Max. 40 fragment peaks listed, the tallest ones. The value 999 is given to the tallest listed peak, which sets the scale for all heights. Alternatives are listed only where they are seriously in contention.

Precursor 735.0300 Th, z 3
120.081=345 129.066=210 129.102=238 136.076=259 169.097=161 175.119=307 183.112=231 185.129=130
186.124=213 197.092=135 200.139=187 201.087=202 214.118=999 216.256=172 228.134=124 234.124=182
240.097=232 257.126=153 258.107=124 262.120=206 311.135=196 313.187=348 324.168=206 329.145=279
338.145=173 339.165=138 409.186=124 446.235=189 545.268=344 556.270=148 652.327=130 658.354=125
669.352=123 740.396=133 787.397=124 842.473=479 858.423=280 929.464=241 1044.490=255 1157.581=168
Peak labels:
y3+	324.168
b2+	228.134
b5+	556.270
b6+	669.352
b7+	740.396
b19++	1044.490
y2-H2O+	169.097
y10-H2O++	545.268
b6-NH3+	652.327
a2+	200.139
Peptide: QVAEQLAEQVQQAQQAEHAP [more likely than not, 80%]
Observed mass: 2202.068 Da

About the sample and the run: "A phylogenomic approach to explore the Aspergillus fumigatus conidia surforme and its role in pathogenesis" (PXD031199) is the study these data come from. Experimental condition: material: conidial surface peptides (trypsin shaving); medium: potato dextrose agar. The digesting enzyme was trypsin. What were the spectra measured on? Q Exactive HF.